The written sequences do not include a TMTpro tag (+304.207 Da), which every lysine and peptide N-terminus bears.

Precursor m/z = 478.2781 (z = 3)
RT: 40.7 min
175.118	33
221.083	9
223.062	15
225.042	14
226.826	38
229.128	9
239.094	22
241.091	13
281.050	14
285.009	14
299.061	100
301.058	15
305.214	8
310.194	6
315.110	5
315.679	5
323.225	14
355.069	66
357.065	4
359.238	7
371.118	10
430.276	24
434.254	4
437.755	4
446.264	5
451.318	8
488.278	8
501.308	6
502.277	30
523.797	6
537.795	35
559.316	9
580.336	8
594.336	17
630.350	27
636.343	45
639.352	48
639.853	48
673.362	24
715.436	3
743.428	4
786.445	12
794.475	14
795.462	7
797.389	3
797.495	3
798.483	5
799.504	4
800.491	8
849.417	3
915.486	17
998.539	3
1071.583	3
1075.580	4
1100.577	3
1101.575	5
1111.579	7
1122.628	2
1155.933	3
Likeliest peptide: GREINEALAR (0.99)
Calculated mass: 1431.8119 Da
Error: +0.4 ppm
Explained intensity: 31%
Cleavages seen: 9 of 9
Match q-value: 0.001
Measured neutral mass: 1431.812 Da
Stretches of unproven order: none
Ion assignments: b7^2 537.795, y1 175.118, b6^2 502.277, b3-NH3 630.350, y4 430.276, y6 673.362, y8 915.486, b8^2 594.336, y7 786.445, y5 559.316, y2-NH3 229.128, tag ion 305.214, y3 359.238, b2-NH3 501.308, b3-NH3^2 315.679, b4-NH3 743.428, b5^2 437.755, y9 1071.583

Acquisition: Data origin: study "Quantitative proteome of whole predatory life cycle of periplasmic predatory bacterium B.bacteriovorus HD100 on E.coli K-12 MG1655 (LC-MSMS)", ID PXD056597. Sample species: Bdellovibrio bacteriovorus HD100. Sample conditions: strain: HD100 and K-12 MG1655; material: cell pellet; genotype: wild type; medium: Ca/HEPES buffer. Cleaved with trypsin. The measurements were made on Orbitrap Fusion Lumos.